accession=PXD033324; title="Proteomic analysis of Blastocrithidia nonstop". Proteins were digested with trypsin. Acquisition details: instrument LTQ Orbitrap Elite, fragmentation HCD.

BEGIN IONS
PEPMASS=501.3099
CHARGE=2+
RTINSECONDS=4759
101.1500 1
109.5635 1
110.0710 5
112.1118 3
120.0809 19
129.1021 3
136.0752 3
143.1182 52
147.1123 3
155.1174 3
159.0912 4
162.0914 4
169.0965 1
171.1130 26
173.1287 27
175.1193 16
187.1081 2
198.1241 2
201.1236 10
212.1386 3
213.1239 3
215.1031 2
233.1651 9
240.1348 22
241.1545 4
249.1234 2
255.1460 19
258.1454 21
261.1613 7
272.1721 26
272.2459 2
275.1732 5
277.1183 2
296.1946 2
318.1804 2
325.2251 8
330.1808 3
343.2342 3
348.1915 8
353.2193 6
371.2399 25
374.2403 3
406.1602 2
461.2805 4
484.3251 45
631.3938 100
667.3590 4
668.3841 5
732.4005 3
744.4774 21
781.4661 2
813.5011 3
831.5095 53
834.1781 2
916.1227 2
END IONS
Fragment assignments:
* 175.1193 = y1 +R
* 272.1721 = y2 +P
* 371.2399 = y3 +V
* 484.3251 = y4 +L
* 744.4774 = y6 +LF
* 831.5095 = y7 +S
* 171.1130 = b2 +GL
* 258.1454 = b3 +S
* 255.1460 = y2-NH3
* 813.5011 = y7-H2O
* 240.1348 = b3-H2O
* 353.2193 = b4-H2O
* 143.1182 = a2
* 173.1287 = int LS-CO
* 201.1236 = int LS
* 233.1651 = int LF-CO
* 261.1613 = int LF
* 330.1808 = int SLF-H2O
* 348.1915 = int SLF
* 120.0809 = immonium F
Sequences that fit:
  GLSLFLVPR 0.50
  GISLFLVPR 0.50
Observed mass: 1000.605 Da